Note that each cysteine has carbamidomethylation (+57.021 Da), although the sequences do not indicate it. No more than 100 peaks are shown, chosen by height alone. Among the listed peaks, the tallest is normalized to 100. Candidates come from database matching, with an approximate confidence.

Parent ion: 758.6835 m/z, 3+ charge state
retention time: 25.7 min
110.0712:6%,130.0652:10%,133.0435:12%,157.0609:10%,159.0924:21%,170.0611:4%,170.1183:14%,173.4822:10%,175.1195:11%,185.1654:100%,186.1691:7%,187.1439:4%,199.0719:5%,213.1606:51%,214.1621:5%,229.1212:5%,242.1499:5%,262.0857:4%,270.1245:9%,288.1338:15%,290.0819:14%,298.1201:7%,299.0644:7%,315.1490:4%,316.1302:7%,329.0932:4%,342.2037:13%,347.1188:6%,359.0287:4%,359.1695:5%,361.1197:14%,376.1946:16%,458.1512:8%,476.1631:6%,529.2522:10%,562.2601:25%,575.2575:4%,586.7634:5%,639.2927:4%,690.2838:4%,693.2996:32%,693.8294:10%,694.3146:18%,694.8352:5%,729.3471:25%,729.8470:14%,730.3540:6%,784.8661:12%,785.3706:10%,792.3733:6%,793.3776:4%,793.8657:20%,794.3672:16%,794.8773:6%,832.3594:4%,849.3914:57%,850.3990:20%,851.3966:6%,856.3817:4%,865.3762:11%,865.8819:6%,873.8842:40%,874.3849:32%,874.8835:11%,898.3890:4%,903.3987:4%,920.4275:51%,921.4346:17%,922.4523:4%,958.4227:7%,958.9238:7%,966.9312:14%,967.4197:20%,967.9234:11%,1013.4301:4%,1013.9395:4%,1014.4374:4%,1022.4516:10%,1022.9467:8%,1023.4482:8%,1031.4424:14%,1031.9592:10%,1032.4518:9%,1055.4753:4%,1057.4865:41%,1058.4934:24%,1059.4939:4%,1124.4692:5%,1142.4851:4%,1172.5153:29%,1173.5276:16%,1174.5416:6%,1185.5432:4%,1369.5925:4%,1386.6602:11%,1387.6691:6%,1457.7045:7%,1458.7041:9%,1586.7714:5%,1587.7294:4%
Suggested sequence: LVEWCEAK[hydroxyisobutyryl]DHAGVMGESNR - 90%
Molecular formula: C95H148N28O33S2; Mass error: +3.6 ppm; Share of listed intensity explained: 81%; Neutral mass: 2273.029 Da
Fragment annotation:
185.17 → a2+
849.39 → y8+
213.16 → b2+
920.43 → y9+
1057.49 → y10+
873.88 → y15++
874.38 → y15++ 13C
693.30 → y6+
1172.52 → y11+
729.35 → y13++
562.26 → y5+
1058.49 → y10+ 13C
159.09 → immonium W
793.87 → y14++
850.40 → y8+ 13C
921.43 → y9+ 13C
794.37 → y14++ 13C
376.19 → y3+
1173.53 → y11+ 13C
288.13 → int. EW-CO
1031.44 → y17++
361.12 → int. CEA
966.93 → y16++
729.85 → y13++ 13C
290.08 → int. CE
342.20 → b3+
133.04 → immonium C(cam)
784.87 → y14-H2O++
175.12 → y1+
874.88 → y15++ 13C2
1386.66 → y12+
865.38 → y15-NH3++
1022.45 → y17-H2O++
529.25 → y10++
785.37 → y14-H2O++ 13C
693.83 → y12++
1458.70 → y13+ 13C
1022.95 → y17-H2O++ 13C
458.15 → int. EWC-H2O
1023.45 → y17-H2O++ 13C2
1457.70 → y13+
298.12 → int. EW-H2O
186.17 → a2+ 13C
316.13 → int. EW
958.42 → y16-NH3++
958.92 → y16-NH3++ 13C
347.12 → int. WC
792.37 → y7+
476.16 → int. EWC
110.07 → immonium H
1387.67 → y12+ 13C
865.88 → y15-NH3++ 13C
851.40 → y8+ 13C2
730.35 → y13++ 13C2
359.17 → y3-NH3+
214.16 → b2+ 13C
586.76 → y11++
229.12 → int. VE
1059.49 → y10+ 13C2
793.38 → y7+ 13C
262.09 → int. CE-CO
903.40 → y9-NH3+
832.36 → y8-NH3+

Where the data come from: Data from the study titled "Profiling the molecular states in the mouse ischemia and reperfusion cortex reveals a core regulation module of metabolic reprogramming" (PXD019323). Organism of origin: Mus musculus. The digestion used trypsin. The peptide ions were fragmented by HCD; the mass spectrometer was Q Exactive Plus.